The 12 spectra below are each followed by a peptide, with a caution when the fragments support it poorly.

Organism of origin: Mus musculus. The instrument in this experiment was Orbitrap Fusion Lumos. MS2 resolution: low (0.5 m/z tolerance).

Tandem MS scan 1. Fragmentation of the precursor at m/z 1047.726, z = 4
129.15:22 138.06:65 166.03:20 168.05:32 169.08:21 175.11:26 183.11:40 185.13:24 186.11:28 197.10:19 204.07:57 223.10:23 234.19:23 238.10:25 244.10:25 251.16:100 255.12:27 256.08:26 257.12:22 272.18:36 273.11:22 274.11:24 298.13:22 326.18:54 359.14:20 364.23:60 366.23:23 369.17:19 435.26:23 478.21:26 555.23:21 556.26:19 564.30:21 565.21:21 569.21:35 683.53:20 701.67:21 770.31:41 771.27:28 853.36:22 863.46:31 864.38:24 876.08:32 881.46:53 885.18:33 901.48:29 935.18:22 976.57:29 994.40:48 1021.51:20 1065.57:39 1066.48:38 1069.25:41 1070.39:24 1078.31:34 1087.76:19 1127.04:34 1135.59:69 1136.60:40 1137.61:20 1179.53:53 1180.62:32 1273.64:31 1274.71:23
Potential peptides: unidentified

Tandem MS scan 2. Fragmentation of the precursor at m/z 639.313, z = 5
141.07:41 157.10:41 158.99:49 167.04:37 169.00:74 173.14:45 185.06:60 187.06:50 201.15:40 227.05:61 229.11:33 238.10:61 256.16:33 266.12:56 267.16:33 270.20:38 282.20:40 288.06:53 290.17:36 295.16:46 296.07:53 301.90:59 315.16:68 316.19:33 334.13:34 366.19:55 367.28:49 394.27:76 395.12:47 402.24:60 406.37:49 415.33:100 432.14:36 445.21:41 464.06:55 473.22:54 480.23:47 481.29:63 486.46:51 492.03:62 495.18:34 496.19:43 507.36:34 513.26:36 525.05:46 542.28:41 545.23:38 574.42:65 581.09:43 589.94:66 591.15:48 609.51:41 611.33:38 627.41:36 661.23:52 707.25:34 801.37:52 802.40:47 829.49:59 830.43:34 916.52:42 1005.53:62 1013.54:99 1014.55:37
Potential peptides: unassigned

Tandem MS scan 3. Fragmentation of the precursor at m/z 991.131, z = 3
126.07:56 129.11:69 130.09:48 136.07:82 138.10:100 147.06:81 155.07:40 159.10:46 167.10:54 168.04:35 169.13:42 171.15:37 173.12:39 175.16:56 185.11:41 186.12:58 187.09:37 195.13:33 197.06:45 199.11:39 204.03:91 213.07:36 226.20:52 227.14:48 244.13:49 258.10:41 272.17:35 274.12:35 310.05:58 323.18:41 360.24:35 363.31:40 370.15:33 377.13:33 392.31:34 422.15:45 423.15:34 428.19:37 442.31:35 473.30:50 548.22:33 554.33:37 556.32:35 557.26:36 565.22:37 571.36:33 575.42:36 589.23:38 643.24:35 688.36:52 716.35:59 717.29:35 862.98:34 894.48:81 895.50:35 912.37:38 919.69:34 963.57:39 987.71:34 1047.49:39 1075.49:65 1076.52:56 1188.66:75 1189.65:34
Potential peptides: no confident match

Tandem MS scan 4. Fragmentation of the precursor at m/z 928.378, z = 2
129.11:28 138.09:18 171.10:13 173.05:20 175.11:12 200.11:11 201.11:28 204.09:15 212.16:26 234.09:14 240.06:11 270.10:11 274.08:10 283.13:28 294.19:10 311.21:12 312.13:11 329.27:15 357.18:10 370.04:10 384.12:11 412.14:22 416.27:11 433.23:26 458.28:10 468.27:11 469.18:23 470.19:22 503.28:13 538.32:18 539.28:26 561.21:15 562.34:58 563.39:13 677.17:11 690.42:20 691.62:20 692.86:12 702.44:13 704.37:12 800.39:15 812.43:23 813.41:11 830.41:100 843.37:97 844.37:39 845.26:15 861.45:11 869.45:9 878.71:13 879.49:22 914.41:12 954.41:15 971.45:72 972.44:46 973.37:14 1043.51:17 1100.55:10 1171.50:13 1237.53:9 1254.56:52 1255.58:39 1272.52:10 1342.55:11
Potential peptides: no peptide assigned

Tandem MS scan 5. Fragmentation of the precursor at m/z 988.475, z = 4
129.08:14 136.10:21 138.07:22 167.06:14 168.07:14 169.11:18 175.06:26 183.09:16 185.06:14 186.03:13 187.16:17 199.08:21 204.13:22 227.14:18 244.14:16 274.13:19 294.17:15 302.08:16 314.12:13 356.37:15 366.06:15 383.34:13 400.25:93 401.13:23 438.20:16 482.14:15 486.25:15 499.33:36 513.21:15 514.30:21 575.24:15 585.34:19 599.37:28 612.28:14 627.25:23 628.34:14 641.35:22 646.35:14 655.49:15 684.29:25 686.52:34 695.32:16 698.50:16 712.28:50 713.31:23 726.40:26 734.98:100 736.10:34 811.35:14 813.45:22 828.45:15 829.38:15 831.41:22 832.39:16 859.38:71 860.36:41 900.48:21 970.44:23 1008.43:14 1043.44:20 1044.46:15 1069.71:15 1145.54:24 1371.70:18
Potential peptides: not identified

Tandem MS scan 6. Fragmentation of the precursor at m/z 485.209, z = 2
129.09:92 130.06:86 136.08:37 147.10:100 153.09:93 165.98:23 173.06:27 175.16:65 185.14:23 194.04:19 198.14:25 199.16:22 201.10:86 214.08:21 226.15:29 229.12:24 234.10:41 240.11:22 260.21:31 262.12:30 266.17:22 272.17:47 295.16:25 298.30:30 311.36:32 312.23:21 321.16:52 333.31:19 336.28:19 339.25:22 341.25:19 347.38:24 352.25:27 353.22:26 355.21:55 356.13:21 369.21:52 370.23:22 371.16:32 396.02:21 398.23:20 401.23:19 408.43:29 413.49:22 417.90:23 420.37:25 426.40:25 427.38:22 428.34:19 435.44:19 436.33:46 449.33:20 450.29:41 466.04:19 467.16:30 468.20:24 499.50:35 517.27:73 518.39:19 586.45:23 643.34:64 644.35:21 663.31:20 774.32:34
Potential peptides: unassigned

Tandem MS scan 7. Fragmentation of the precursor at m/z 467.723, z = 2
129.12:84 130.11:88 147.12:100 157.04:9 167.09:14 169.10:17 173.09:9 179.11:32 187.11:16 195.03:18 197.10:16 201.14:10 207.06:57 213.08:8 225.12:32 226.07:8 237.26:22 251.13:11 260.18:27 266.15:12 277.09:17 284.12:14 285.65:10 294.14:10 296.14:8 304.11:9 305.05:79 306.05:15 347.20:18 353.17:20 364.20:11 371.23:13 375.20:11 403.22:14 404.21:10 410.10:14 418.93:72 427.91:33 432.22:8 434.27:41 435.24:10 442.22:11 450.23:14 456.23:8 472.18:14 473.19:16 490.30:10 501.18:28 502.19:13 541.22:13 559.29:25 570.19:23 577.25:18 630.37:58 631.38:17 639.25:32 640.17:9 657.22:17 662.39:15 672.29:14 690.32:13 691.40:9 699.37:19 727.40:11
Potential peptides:
* HS[Phospho]PVSSLK (prob. 99%)
From protein: Ankyrin-2 (Ank2, Q8C8R3); Order not fixed by the main ion series: H1-S2, P3-V4
Fragment assignments: 147.12 = y(1) | 260.18 = y(2) | 347.20 = y(3) | 434.27 = y(4) | 630.37 = y(6) | 305.05 = b(2) | 501.18 = b(4) | 129.12 = y(1)-H2O | 130.11 = y(1)-NH3 | 699.37 = y(7)-H3PO4 | 207.06 = b(2)-H3PO4 | 304.11 = b(3)-H3PO4 | 403.22 = b(4)-H3PO4 | 490.30 = b(5)-H3PO4 | 570.19 = b(5)-H2O | 577.25 = b(6)-H3PO4 | 657.22 = b(6)-H2O | 690.32 = b(7)-H3PO4 | 277.09 = a(2) | 418.93 = precursor-H3PO4 2+ | 435.24 = y(4) isotope | 631.38 = y(6) isotope

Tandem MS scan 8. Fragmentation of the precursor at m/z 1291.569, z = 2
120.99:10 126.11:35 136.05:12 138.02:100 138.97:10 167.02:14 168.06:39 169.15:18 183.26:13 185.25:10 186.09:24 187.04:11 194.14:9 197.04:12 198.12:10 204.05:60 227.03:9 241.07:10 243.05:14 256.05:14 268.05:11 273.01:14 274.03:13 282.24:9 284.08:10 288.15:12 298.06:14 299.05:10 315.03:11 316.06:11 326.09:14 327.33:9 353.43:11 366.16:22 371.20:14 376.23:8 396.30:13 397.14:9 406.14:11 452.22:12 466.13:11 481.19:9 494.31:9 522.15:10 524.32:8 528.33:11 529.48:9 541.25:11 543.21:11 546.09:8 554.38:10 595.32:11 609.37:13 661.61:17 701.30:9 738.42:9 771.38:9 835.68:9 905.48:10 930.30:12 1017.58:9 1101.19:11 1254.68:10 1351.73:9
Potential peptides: no confident match

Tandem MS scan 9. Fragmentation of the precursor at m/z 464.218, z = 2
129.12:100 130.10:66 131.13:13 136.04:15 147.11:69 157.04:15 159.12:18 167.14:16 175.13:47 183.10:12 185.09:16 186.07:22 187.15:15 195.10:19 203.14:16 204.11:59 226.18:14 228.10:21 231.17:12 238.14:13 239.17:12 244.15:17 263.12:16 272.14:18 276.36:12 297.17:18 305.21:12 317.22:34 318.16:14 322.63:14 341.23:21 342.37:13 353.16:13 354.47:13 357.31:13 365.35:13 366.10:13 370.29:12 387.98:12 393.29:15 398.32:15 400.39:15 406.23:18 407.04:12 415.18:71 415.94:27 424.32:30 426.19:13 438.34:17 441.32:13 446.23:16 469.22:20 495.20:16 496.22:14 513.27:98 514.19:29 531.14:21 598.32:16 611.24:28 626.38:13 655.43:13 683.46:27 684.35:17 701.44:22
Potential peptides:
* RAS[Phospho]TDLGK (prob. 65%)
* RAST[Phospho]DLGK (prob. 30%)
From protein: A-kinase anchor protein SPHKAP (Sphkap, Q6NSW3)
Fragment assignments under the best match: 147.11 = y(1) | 204.11 = y(2) | 317.22 = y(3) | 228.10 = b(2) | 611.24 = b(5) | 297.17 = b(3)-H3PO4 | 513.27 = b(5)-H3PO4 | 626.38 = b(6)-H3PO4 | 129.12 = a(1) | 415.18 = precursor-H3PO4 2+ | 514.19 = b(5)-H3PO4 isotope

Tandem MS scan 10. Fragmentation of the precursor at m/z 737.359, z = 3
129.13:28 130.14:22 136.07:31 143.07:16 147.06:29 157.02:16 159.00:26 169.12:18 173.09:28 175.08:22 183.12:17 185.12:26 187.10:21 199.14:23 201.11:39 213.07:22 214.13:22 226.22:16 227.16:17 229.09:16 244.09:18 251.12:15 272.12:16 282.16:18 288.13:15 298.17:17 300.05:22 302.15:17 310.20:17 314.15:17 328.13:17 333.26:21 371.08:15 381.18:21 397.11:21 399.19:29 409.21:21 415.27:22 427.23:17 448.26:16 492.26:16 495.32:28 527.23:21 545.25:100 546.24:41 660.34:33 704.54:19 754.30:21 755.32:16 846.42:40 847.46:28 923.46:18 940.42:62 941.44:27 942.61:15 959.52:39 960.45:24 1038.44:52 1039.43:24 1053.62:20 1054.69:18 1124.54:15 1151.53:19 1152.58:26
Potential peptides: none found

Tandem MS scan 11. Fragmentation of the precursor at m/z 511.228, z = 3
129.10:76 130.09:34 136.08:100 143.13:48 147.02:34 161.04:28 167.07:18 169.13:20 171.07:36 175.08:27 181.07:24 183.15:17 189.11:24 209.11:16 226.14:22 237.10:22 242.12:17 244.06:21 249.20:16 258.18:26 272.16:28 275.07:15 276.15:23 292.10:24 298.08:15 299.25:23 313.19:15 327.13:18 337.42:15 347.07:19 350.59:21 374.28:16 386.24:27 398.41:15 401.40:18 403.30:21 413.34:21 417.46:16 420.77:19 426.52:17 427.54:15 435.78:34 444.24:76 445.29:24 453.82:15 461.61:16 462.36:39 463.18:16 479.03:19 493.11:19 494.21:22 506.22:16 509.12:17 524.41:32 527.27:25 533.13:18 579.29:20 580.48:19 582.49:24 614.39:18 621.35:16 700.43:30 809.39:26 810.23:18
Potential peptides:
* STYQDKPST[Phospho]PAEK (prob. 85%)
* STYQDKPS[Phospho]TPAEK (prob. 10%)
From protein: Calpastatin (Cast, P51125); Order not fixed by the main ion series: S1-T2, Y3-K6, P7-T9, P10-A11
Fragment assignments under the best match: 147.02 = y(1) | 276.15 = y(2) | 444.24 = y(4) | 809.39 = y(7) | 189.11 = b(2) | 129.10 = y(1)-H2O | 258.18 = y(2)-H2O | 171.07 = b(2)-H2O | 161.04 = a(2) | 313.19 = y(5) 2+ or y(8) 3+ | 136.08 = imm. Y | 445.29 = y(4) isotope | 810.23 = y(7) isotope

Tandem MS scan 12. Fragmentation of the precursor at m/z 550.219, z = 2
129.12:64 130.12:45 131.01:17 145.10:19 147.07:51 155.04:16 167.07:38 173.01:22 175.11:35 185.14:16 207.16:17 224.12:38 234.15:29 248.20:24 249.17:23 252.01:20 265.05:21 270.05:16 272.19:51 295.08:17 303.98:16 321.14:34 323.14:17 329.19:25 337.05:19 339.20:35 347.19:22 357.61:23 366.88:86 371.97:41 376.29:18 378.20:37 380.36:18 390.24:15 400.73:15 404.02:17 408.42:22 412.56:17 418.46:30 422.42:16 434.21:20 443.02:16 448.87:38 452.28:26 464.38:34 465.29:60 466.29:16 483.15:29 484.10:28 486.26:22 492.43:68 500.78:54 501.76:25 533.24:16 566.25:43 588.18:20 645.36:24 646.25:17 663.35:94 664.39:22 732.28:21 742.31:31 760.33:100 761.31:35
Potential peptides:
* DGPS[Phospho]PTSGSSK (prob. 99%)
From protein: Ryanodine receptor 2 (Ryr2, E9Q401); Order not fixed by the main ion series: D1-G2
Fragment assignments: 147.07 = y(1) | 234.15 = y(2) | 321.14 = y(3) | 378.20 = y(4) | 465.29 = y(5) | 566.25 = y(6) | 663.35 = y(7) | 464.38 = y(9) 2+ | 173.01 = b(2) | 270.05 = b(3) | 129.12 = y(1)-H2O | 645.36 = y(7)-H2O | 732.28 = y(8)-H3PO4 | 366.88 = y(8)-H3PO4 2+ | 155.04 = b(2)-H2O | 252.01 = b(3)-H2O | 339.20 = b(4)-H3PO4 | 145.10 = a(2) | 466.29 = y(5) isotope | 664.39 = y(7) isotope